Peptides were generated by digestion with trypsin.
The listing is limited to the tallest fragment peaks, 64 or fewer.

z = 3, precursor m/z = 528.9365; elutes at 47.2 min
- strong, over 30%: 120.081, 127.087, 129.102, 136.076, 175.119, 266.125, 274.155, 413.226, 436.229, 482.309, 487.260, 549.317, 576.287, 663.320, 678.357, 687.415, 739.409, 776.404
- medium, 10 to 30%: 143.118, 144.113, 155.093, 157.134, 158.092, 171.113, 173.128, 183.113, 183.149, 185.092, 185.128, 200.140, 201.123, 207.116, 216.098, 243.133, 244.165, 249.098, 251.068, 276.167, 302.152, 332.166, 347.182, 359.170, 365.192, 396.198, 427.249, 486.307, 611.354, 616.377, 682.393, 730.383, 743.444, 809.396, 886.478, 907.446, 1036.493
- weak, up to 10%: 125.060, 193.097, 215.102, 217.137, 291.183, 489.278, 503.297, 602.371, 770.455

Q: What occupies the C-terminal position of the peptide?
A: R, that is, arginine.

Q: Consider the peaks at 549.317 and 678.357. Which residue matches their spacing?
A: The gap amounts to 129.040; the matching residue is glutamate (E) at residue mass 129.043.

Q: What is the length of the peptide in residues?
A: 13 amino acid residues.

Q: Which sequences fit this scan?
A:
- HQVALEMLSYHTR: 99%

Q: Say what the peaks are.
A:
- y5, 663.320
- y1, 175.119
- Imm-Y, 136.076
- b6, 678.357
- y6, 776.404
- b2, 266.125
- b5, 549.317
- b4, 436.229
- int. LEML, 487.260
- y3, 413.226
- y4, 576.287
- y7, 907.446
- b3, 365.192
- b7, 809.396
- y2, 276.167
- int. AL-CO, 157.134
- b2-NH3, 249.098
- int. LS, 201.123
- y3++, 207.116
- int. LS-H2O, 183.113
- int. LS-CO, 173.128
- y5++, 332.166
- int. AL, 185.128
- int. VA-CO, 143.118
- y8, 1036.493
- b3-H2O, 347.182
- y1-NH3, 158.092
- int. VA, 171.113
- int. LE, 243.133
- y3-NH3, 396.198

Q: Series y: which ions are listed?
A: y1, y2, y3, y4, y5, y6, y7 and y8.